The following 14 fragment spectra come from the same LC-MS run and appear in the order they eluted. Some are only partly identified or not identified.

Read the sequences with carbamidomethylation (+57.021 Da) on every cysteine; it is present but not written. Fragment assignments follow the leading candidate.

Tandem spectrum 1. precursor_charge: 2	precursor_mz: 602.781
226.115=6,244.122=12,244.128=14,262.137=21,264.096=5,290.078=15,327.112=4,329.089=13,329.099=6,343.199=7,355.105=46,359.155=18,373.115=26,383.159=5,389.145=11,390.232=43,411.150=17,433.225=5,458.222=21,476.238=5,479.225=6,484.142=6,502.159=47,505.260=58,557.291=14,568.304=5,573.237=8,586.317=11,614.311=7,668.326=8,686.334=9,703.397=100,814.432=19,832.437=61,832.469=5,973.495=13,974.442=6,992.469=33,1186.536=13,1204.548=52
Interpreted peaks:
y2-H2O: 244.128
y2: 262.137
internal-CE: 290.078
y6-H2O++: 343.199
b3-H2O: 355.105
internal-DKD: 359.155
b3: 373.115
internal-CEV: 389.145
y3: 390.232
internal-VDKD: 458.222
b4: 502.159
y4: 505.260
y5-H2O: 586.317
y6: 703.397
y7-H2O: 814.432
y7: 832.437
y8: 992.469
precursor: 1204.548
Top hit: (-17.03)-QTCEVVDKDK
Assignment confidence: high
Monoisotopic mass: 1203.5442 Da
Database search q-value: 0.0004
Neutral mass: 1203.547 Da
Order not fixed by the main ion series: Q1-T2, D9-K10

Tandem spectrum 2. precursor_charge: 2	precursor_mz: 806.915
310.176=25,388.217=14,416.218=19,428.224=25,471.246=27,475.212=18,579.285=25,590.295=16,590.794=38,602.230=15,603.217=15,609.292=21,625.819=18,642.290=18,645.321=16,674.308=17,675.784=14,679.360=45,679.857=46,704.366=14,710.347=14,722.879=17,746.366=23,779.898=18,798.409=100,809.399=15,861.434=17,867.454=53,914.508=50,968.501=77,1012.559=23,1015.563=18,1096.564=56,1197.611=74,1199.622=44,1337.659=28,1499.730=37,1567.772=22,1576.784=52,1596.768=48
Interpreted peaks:
y2: 310.176
a5: 388.217
b5: 416.218
y11-NH3++: 590.794
y12-H2O++: 625.819
b7: 645.321
b8: 746.366
y8: 867.454
y9: 968.501
y10: 1096.564
y11: 1197.611
y13-H2O: 1337.659
y15: 1499.730
Top hit: LGSSATQTSTNAAIYK
Assignment confidence: fairly high
Monoisotopic mass: 1611.8104 Da
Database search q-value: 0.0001
Neutral mass: 1611.815 Da
Order not fixed by the main ion series: G2-A5, S9-I14, Y15-K16

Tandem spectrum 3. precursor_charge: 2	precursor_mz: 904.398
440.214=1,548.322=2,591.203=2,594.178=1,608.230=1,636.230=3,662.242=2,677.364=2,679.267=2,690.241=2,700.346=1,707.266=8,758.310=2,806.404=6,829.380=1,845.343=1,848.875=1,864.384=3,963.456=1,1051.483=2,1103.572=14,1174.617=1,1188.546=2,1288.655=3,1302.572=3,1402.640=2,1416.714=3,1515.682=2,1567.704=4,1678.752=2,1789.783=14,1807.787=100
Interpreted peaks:
b6: 758.310
b7: 845.343
y7: 864.384
y8: 963.456
y11: 1302.572
y13: 1515.682
y14: 1678.752
precursor: 1807.787
Top hit: EYNVDHSVGLECTER
Assignment confidence: fairly high
Monoisotopic mass: 1806.7843 Da
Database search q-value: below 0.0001
Neutral mass: 1806.781 Da
Order not fixed by the main ion series: N3-V4, D5-H6, G9-R15

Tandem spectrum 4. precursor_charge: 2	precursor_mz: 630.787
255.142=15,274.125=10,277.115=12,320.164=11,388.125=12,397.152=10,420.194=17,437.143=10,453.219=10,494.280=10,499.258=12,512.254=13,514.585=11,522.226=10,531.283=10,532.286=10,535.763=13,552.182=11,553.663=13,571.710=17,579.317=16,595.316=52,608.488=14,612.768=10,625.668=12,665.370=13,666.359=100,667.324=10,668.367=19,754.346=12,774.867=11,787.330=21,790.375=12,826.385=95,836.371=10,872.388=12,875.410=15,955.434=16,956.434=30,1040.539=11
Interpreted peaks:
internal-GYV: 320.164
y4: 494.280
y5: 595.316
y6: 666.359
y7: 826.385
y8: 955.434
Top hit: ASFECATGYVR
Assignment confidence: high
Monoisotopic mass: 1259.5605 Da
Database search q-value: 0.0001
Neutral mass: 1259.559 Da
Order not fixed by the main ion series: A1-F3, G8-R11

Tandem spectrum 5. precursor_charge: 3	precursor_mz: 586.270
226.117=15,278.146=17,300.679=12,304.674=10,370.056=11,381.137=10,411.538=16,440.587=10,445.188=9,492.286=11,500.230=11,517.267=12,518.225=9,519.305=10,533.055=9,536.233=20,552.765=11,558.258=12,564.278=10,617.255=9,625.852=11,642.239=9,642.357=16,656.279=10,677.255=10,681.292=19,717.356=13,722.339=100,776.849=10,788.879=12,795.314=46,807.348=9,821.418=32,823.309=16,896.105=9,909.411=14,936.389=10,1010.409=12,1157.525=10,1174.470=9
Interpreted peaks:
y2: 278.146
internal-SVEE: 445.188
b9++: 518.225
y4: 536.233
y6: 722.339
y7: 821.418
b8: 936.389
Top hit: IDEDKDGYVSVEEMK
Assignment confidence: low
Neutral mass: 1755.788 Da

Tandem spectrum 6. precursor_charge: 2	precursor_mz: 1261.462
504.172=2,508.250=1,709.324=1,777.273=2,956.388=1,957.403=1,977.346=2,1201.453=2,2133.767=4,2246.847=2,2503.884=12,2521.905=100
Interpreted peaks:
b4: 504.172
y4: 508.250
y6: 709.324
b7: 777.273
y8: 956.388
b9: 977.346
y19: 2133.767
y20: 2246.847
precursor: 2521.905
Top hit: DCLDGTDEANCADESCNSGEFR
Assignment confidence: fairly high
Monoisotopic mass: 2520.9064 Da
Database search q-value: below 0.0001
Neutral mass: 2520.909 Da
Order not fixed by the main ion series: D1-C2, G5-D7, E8-A9, N10-E14, S15-C16, N17-S18, G19-R22

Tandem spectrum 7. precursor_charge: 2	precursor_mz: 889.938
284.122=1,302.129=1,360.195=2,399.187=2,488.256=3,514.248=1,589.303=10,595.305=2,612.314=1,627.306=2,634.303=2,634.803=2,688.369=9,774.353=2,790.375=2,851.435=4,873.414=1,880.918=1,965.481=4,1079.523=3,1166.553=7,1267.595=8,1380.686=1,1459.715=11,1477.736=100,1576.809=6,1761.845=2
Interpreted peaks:
b3-H2O: 284.122
b3: 302.129
y3: 360.195
b4: 399.187
y4: 488.256
y5: 589.303
b6-H2O: 595.305
internal-PLTSNN: 627.306
y11++: 634.303
y11++ 13C: 634.803
y6: 688.369
y7: 851.435
precursor-H2O++: 880.918
y8: 965.481
y9: 1079.523
y10: 1166.553
y11: 1267.595
y12: 1380.686
y13-H2O: 1459.715
y13: 1477.736
y14: 1576.809
Top hit: DSVPLTSNNYVTQGQR
Assignment confidence: high
Monoisotopic mass: 1777.8595 Da
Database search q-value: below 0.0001
Neutral mass: 1777.861 Da
Order not fixed by the main ion series: D1-S2, G14-R16

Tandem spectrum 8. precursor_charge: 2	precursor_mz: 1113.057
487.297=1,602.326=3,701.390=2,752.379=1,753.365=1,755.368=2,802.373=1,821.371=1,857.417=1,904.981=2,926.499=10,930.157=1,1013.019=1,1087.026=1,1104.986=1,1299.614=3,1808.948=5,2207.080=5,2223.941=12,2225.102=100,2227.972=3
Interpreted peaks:
y4: 487.297
y5: 602.326
y6: 701.390
b7: 755.368
y16++: 904.981
y8: 926.499
b12: 1299.614
y16: 1808.948
precursor: 2225.102
Top hit: SNQSPQLTSNEIPQVDLAQR
Assignment confidence: fairly high
Monoisotopic mass: 2224.1084 Da
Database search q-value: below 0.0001
Neutral mass: 2224.099 Da
Order not fixed by the main ion series: S1-S4, P5-L7, T8-I12, P13-Q14, L17-R20

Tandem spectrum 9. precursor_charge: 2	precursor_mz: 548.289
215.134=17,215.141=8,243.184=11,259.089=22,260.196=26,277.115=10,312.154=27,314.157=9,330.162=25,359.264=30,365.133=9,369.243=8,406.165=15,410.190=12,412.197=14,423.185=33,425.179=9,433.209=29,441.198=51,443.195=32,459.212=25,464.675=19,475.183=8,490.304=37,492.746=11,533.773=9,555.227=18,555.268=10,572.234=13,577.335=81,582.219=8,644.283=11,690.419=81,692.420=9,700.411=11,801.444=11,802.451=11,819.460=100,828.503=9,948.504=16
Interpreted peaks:
y2: 260.196
b2: 277.115
internal-ELS-H2O: 312.154
internal-ELS: 330.162
y3: 359.264
y4: 490.304
y5: 577.335
y6: 690.419
y7-H2O: 801.444
y7: 819.460
y8: 948.504
Top hit: FEELSMVLK
Assignment confidence: high
Monoisotopic mass: 1094.5682 Da
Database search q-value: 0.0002
Neutral mass: 1094.563 Da
Order not fixed by the main ion series: L8-K9

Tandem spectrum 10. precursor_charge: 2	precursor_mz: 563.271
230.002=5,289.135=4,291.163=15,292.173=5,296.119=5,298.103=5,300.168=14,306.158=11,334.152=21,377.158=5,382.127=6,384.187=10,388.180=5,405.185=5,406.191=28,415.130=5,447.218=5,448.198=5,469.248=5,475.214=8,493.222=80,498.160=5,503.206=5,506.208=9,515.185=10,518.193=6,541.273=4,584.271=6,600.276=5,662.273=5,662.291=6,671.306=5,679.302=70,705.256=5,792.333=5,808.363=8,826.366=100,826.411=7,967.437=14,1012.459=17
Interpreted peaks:
y3: 291.163
b2: 300.168
internal-WF-CO: 306.158
internal-WF: 334.152
y4-H2O: 388.180
y4: 406.191
y5-H2O: 475.214
y5: 493.222
y6-NH3: 662.273
y6: 679.302
y7-H2O: 808.363
y7: 826.366
y8: 1012.459
Top hit: LWFWSDGSK
Assignment confidence: high
Monoisotopic mass: 1124.5291 Da
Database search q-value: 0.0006
Neutral mass: 1124.527 Da
Order not fixed by the main ion series: G7-K9

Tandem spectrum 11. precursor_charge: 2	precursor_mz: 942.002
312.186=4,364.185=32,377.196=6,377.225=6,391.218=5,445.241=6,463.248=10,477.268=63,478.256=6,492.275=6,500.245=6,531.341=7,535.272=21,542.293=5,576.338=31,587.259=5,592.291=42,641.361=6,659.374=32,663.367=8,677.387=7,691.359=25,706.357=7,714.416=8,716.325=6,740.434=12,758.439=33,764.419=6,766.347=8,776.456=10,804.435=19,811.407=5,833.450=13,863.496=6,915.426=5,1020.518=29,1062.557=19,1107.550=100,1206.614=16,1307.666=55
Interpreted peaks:
b3: 364.185
y3: 377.196
b4: 477.268
y4: 478.256
y5: 535.272
b5: 576.338
y6: 592.291
b6-H2O: 659.374
b6: 677.387
y7: 691.359
b7-H2O: 758.439
b7: 776.456
y8: 804.435
b8: 863.496
y10: 1020.518
y11: 1107.550
y12: 1206.614
y13: 1307.666
Top hit: SIYLVTVSSELVGGTTEK
Assignment confidence: high
Monoisotopic mass: 1881.9935 Da
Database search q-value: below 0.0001
Neutral mass: 1881.989 Da
Order not fixed by the main ion series: S1-Y3, S9-E10, T16-K18

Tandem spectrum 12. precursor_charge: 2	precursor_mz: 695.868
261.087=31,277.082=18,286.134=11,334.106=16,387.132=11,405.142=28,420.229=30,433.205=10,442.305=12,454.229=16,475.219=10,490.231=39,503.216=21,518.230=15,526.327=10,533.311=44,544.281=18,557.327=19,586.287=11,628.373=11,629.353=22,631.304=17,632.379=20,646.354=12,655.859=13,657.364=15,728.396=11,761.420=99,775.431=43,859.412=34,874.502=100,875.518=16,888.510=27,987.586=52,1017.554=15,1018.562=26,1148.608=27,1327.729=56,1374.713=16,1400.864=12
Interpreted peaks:
y4: 442.305
a4: 475.219
b4: 503.216
y5: 557.327
y6: 628.373
y7: 775.431
y8: 888.510
y9: 1017.554
y10: 1148.608
Top hit: IEMELFADVVPK
Assignment confidence: high
Monoisotopic mass: 1389.7214 Da
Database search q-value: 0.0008
Neutral mass: 1389.721 Da
Order not fixed by the main ion series: I1-E2, V9-K12
Probable co-eluting peptide: AGEM(+15.99)LLEVLAMAK [z=2] - b4 405.142, y4 420.229, b5 518.230, y5 533.311, y6 632.379, y7 761.420, y8 874.502, y9 987.586

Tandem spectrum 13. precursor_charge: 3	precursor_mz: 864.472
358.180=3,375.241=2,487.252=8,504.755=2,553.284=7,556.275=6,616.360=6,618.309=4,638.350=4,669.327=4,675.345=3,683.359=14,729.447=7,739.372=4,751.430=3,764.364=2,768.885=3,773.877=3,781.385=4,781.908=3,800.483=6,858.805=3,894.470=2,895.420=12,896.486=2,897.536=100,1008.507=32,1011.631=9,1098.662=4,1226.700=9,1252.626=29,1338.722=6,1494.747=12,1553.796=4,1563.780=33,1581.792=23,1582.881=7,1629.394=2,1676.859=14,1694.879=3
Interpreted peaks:
internal-PFLE: 487.252
b9++: 504.755
b10++: 553.284
y5: 616.360
b11-NH3++: 618.309
internal-PAILEN: 638.350
b12++: 683.359
y6: 729.447
b13-NH3++: 739.372
b7-NH3: 764.364
b7: 781.385
y7: 800.483
precursor-NH3+++: 858.805
b8: 895.420
y8: 897.536
b9: 1008.507
y11: 1226.700
b11: 1252.626
b13: 1494.747
a14: 1553.796
b14-H2O: 1563.780
b14: 1581.792
b15-H2O: 1676.859
b15: 1694.879
Top hit: NTDSHLINLPFLESLPAILENIK
Assignment confidence: high
Monoisotopic mass: 2590.4007 Da
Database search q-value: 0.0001
Neutral mass: 2590.394 Da
Order not fixed by the main ion series: N1-I7, L19-K23

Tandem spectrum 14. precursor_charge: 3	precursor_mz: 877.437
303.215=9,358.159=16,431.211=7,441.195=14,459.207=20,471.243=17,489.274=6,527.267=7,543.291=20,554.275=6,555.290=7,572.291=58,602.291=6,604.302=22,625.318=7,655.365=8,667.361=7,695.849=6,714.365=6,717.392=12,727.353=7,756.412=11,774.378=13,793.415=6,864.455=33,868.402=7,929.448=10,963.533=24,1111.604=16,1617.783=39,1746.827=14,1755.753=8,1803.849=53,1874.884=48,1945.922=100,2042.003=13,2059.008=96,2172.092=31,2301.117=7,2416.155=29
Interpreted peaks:
y2: 303.215
internal-LDE: 358.159
a4: 431.211
b4-H2O: 441.195
b4: 459.207
internal-LDEL: 471.243
y4: 489.274
b5-H2O: 554.275
b5: 572.291
y5: 604.302
b6-H2O: 667.361
y6: 717.392
b7: 756.412
y7: 864.455
y14: 1617.783
y15: 1746.827
y16: 1803.849
y17: 1874.884
y18: 1945.922
y19: 2059.008
y20: 2172.092
y21: 2301.117
y22: 2416.155
Top hit: TLDELIAAGEAGTYDFVFIDADKR
Assignment confidence: high
Monoisotopic mass: 2629.2912 Da
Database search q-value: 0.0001
Neutral mass: 2629.289 Da
Order not fixed by the main ion series: T1-L2, A11-V17, A21-D22, K23-R24

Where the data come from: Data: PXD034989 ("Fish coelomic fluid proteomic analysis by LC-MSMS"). enzyme=trypsin. The instrument used was timsTOF Pro.